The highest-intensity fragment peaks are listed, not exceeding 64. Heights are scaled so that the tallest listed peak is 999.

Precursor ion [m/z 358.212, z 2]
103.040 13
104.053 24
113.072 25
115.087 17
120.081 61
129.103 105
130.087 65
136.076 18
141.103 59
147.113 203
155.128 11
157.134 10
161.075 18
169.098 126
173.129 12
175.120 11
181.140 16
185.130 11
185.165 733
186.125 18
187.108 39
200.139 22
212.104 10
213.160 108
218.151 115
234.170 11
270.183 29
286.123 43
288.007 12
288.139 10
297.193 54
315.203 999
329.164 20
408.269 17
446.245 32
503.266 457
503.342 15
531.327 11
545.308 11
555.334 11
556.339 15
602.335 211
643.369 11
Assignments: 104.053 [imm. M], 129.103 [y1-H2O], 130.087 [y1-NH3], 141.103 [int. PA-CO], 147.113 [y1], 169.098 [int. PA], 185.165 [a2], 200.139 [y2-H2O], 213.160 [b2], 218.151 [y2], 270.183 [b3], 286.123 [int. GMP], 288.139 [int. VGM], 297.193 [y3-H2O], 315.203 [y3], 446.245 [y4], 503.266 [y5], 602.335 [y6]
Proposed sequence: LVGMPAK
Confidence: 0.99
Molecular formula: C32H58N8O8S
Share of listed intensity explained: 89%
Bond coverage: 6 of 6
Precursor neutral mass: 714.409 Da

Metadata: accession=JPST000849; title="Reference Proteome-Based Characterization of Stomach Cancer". Material from Homo sapiens was analysed. Digest: trypsin. Run on Q Exactive, fragmented with HCD.